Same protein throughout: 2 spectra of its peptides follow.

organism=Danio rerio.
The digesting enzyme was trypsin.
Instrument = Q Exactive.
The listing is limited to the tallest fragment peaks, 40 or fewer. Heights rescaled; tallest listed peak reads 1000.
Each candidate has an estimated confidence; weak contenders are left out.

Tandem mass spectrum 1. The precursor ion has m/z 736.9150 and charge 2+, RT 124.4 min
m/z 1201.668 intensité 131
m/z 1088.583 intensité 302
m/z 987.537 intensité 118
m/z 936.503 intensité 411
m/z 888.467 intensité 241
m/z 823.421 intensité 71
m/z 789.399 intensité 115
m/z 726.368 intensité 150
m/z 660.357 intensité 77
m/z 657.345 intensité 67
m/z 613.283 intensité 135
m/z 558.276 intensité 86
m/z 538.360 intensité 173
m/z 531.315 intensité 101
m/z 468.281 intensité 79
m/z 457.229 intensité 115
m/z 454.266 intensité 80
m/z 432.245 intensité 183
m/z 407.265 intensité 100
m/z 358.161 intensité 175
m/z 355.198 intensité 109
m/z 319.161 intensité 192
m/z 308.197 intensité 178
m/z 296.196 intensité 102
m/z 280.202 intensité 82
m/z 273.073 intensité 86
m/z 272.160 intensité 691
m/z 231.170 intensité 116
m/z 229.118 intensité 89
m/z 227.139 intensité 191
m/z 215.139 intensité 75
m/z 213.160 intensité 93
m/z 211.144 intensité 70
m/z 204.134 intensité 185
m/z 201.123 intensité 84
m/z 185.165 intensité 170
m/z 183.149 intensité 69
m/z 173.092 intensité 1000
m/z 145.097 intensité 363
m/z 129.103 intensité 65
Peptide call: TAVITVVEEVIDGK
Assignment confidence: 0.99
Ions assigned: 129.10 = y1-H2O, 145.10 = a2, 173.09 = b2, 185.17 = int VI-CO, 201.12 = int TV, 204.13 = y2, 213.16 = int VI, 215.14 = int IT, 229.12 = int VE, 272.16 = b3, 319.16 = y3, 358.16 = int VEE, 432.25 = y4, 457.23 = int VVEE, 468.28 = b5-H2O, 531.32 = y5, 660.36 = y6, 789.40 = y7, 888.47 = y8, 987.54 = y9, 1088.58 = y10, 1201.67 = y11

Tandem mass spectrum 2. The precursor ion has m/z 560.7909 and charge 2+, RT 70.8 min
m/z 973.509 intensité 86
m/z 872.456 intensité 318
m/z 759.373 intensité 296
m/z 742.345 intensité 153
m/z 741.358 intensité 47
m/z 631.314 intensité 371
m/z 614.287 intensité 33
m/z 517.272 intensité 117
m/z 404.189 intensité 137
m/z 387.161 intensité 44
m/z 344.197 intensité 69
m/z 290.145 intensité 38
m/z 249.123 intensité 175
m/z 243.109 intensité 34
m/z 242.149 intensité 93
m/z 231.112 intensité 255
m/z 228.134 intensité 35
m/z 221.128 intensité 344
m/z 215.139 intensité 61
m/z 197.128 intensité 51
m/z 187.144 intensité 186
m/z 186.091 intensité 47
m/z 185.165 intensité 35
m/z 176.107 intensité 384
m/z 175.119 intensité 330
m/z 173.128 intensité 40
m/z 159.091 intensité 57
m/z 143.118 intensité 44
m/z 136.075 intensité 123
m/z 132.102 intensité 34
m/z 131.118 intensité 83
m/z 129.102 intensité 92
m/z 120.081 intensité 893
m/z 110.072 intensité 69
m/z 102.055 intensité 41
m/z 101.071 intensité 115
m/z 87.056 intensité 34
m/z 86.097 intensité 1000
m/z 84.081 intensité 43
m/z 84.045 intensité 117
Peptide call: FTLQNLNDR
Assignment confidence: 0.99
Ions assigned: 84.05 = Imm-Q-NH3, 86.10 = Imm-L/I, 87.06 = Imm-N, 101.07 = Imm-Q, 120.08 = Imm-F, 175.12 = y1, 187.14 = int TL-CO, 197.13 = int TL-H2O, 215.14 = int TL, 221.13 = a2, 228.13 = int NL, 231.11 = b2-H2O, 242.15 = int LQ, 243.11 = int QN, 249.12 = b2, 290.15 = y2, 344.20 = b3-H2O, 387.16 = y3-NH3, 404.19 = y3, 517.27 = y4, 614.29 = y5-NH3, 631.31 = y5, 741.36 = y6-H2O, 742.35 = y6-NH3, 759.37 = y6, 872.46 = y7, 973.51 = y8

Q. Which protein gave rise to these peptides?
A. Si:dkeyp-113d7.4 protein (krt1-19e, Q1JQ08).

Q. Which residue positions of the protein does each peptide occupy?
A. FTLQNLNDR (131-139), TAVITVVEEVIDGK (464-477).

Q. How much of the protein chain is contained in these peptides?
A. The peptides cover 23 of the 488 residues, i.e. 5%.